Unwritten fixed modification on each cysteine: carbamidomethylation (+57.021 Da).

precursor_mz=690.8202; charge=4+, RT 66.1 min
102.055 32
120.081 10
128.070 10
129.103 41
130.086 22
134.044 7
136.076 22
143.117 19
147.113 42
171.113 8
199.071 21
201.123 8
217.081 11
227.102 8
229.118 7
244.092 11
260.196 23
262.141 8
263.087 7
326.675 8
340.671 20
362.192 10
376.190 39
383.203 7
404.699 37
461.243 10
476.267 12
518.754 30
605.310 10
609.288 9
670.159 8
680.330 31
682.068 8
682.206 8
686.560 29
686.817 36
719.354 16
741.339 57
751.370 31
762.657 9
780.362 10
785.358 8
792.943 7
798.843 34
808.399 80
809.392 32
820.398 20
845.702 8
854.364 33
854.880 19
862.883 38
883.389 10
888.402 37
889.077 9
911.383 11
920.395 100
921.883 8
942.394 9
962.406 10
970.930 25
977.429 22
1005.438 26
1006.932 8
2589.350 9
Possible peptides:
  PERPEAAGLDQDERSSSDTNESEIK (99%)
Mods: none; Precursor mass error: +1.3 ppm; From protein: Ribonucleoside-diphosphate reductase subunit M2 B (RRM2B, Q7LG56); Position in protein: 4-28; Protein's organism: Homo sapiens; Precursor neutral mass: 2759.252 Da
What each peak is:
- 102.055: imm(E)
- 129.103: y1-H2O
- 130.086: y1-NH3
- 143.117: int(GL-CO)
- 147.113: y1
- 171.113: int(GL)
- 199.071: int(DT-H2O)
- 201.123: int(LD-CO)
- 217.081: int(DT)
- 227.102: b2
- 229.118: int(LD)
- 244.092: int(DQ)
- 260.196: y2
- 340.671: b6++
- 376.190: b7++
- 383.203: b3
- 404.699: b8++
- 461.243: b9++
- 476.267: y4
- 518.754: b10++
- 605.310: y5
- 609.288: b5
- 680.330: b6
- 686.560: precursor-NH3++++
- 686.817: precursor-NH3++++ M+1
- 719.354: y6
- 741.339: y13++
- 751.370: b7
- 798.843: y14++
- 808.399: b8
- 820.398: y7
- 854.364: y15-NH3++
- 862.883: y15++
- 888.402: y24+++
- 911.383: y16-H2O++
- 920.395: y16++
- 962.406: b18-NH3++
- 970.930: b18++
- 1005.438: y18++

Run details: Sample from Homo sapiens. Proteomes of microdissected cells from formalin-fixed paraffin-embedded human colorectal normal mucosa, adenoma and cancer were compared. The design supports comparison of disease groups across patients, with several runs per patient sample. Sample details: material: colorectal tissue, microdissected cells (FFPE); clinical group: adenoma. Fragmentation was done with HCD.